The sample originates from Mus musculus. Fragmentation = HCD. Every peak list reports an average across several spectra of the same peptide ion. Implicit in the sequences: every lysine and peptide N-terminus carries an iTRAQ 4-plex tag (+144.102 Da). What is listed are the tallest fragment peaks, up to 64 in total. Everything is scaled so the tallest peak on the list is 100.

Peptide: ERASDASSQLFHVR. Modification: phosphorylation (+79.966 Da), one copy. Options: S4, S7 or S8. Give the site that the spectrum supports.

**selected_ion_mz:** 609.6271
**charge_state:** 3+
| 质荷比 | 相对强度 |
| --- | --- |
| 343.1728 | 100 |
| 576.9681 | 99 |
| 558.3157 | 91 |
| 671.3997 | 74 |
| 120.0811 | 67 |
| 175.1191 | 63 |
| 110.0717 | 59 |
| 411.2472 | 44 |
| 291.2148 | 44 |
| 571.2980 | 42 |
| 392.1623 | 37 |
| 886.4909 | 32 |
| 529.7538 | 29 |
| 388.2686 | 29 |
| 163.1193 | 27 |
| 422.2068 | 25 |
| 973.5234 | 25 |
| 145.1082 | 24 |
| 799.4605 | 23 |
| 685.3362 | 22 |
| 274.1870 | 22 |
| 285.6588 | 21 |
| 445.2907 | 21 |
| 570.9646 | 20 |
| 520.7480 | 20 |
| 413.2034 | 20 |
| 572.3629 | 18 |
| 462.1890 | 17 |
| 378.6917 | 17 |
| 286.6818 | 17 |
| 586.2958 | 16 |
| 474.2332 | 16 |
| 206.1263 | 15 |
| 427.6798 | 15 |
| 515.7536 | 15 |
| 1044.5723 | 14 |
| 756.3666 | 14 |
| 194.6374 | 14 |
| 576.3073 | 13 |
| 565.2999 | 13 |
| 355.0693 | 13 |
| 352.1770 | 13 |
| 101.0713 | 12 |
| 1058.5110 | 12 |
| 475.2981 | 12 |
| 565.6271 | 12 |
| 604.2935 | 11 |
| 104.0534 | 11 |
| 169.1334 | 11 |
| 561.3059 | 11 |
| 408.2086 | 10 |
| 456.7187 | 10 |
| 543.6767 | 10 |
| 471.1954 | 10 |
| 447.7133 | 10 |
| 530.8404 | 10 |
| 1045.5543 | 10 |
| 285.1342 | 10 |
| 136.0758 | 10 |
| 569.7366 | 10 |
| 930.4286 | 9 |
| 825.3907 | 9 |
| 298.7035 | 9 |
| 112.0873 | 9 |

The modified residue is S4: ERAS[+79.9663]DASSQLFHVR. A modification at S4 accounts for b5^2+ at 392.1623, b6^2+ at 427.6798 and y8 at 973.5234, whereas one at S7 does not. Localization to S4 is in line with b5^2+ at 392.1623, y7 at 886.4909 and y8 at 973.5234; localization to S8 is not.

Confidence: very strong
Peak assignments:
ion	m/z
b5-H3PO4^2+	343.1728
precursor-H3PO4^3+	576.9681
y4	558.3157
y5	671.3997
immonium F	120.0811
y1	175.1191
immonium H	110.0717
y3	411.2472
y10-H2O^2+	571.2980
b5^2+	392.1623
y7	886.4909
b9-H3PO4^2+	529.7538
b7-H3PO4^2+	422.2068
y8	973.5234
tag ion	145.1082
y6	799.4605
b5-H3PO4	685.3362
y2	274.1870
b4-H3PO4^2+	285.6588
b7-H2O^2+	462.1890
b6-H3PO4^2+	378.6917
b10-H3PO4^2+	586.2958
y3^2+	206.1263
b6^2+	427.6798
immonium Q	101.0713
b7^2+	471.1954
FH internal	285.1342
b9-H2O^2+	569.7366
immonium R-NH3	112.0873